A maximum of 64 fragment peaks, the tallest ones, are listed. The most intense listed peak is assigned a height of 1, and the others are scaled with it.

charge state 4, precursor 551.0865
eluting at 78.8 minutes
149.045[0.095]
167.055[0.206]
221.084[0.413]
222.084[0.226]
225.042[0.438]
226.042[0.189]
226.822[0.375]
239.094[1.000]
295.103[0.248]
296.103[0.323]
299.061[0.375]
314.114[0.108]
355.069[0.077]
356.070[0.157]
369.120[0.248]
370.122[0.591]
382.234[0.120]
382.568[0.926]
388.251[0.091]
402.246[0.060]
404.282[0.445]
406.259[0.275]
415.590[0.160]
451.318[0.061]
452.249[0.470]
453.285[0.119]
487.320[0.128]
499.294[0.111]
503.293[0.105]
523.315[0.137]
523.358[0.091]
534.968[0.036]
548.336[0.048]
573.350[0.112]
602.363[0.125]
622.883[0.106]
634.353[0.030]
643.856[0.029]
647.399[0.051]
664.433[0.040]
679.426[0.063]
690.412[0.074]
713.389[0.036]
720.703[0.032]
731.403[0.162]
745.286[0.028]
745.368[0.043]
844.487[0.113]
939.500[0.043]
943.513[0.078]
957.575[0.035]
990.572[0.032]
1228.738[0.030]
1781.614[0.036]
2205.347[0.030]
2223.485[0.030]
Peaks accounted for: y4 = 402.246; y5 +T = 503.293; y6 +V = 602.363; y7 +E = 731.403; y8 +L = 844.487; y9 +I = 957.575; b2 +[TMTpro]-GH = 499.294; b5^2+ +VK[TMTpro]D = 573.350; b5^3+ = 382.568; b6^2+ +V = 622.883; b6^3+ = 415.590; b7^2+ +I = 679.426; b7^3+ = 453.285; y7-18 = 713.389; internal VK[TMTpro]D = 647.399
Rank 1: [TMTpro]-GHVK[TMTpro]DVILEVTGGIR
Confidence in the match: 0.99
Also possible: none
PTMs: a TMTpro tag on the N-terminus and a TMTpro tag on K4; Elemental formula: C86[13C]14H171N23[15N]4O27; Precursor mass error: -0.9 ppm; Matched intensity: 23%; Cleavages seen: 8 of 14; Measured neutral mass: 2200.317 Da; Order not fixed by the main ion series: G1-H2, V3-D5, G12-R15

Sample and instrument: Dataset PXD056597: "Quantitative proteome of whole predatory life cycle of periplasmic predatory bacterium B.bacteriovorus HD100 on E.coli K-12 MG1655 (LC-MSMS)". Taxon: Bdellovibrio bacteriovorus HD100. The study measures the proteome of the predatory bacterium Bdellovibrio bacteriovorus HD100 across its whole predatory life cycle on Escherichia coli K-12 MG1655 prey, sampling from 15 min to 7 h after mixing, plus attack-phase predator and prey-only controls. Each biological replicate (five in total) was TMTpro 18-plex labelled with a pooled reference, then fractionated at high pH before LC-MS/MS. Conditions of this sample: strain: HD100 and K-12 MG1655; material: cell pellet; genotype: wild type; medium: Ca/HEPES buffer. The protease used was trypsin. The mass spectrometer was Orbitrap Fusion Lumos.